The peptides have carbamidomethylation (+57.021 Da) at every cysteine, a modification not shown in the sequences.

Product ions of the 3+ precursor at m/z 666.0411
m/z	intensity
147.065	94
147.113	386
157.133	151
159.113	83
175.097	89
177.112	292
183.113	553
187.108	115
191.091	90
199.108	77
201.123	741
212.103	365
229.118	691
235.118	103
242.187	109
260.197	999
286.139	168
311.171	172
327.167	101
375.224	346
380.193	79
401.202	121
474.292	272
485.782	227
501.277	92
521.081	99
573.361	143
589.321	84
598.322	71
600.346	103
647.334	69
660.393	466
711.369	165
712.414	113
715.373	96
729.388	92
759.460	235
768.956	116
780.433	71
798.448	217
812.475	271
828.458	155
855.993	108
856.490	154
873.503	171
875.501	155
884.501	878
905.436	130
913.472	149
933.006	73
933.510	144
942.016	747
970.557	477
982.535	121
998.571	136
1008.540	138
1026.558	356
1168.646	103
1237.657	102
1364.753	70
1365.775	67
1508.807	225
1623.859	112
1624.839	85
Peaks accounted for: 147.113: y1, 260.197: y2, 375.224: y3, 474.292: y4, 573.361: y5, 660.393: y6, 759.460: y7, 873.503: y8, 970.557: y9, 485.782: y9++, 712.414: y13++, 768.956: y14++, 812.475: y15++, 855.993: y16++, 884.501: y17++, 942.016: y18++, 229.118: b2, 286.139: b3, 729.388: b7, 828.458: b8, 1026.558: b10, 1237.657: b12, 242.187: y2-H2O, 875.501: y17-H2O++, 933.006: y18-H2O++, 933.510: y18-NH3++, 1008.540: b10-H2O, 201.123: a2, 159.113: int(VS-CO), 187.108: int(VS), 199.108: int(PT), 212.103: int(PN), 311.171: int(PNV), 401.202: int(SVVD), 856.490: y16++ isotope
Ranked matches:
1. LDGSSIRVPTPNVSVVDLK (prob. 0.99)
Elemental formula: C87H150N24O29; Explained intensity: 72%; Cleavages seen: 17 of 18; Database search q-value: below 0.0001; Source protein: Glyceraldehyde 3-phosphate dehydrogenase (CCNA_03358, A0A0H3CEP3)

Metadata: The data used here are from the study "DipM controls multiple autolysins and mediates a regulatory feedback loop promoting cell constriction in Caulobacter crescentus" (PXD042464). The sample comes from Caulobacter vibrioides. Enzyme: trypsin. MS2 spectra: HCD, acquired on Q Exactive Plus.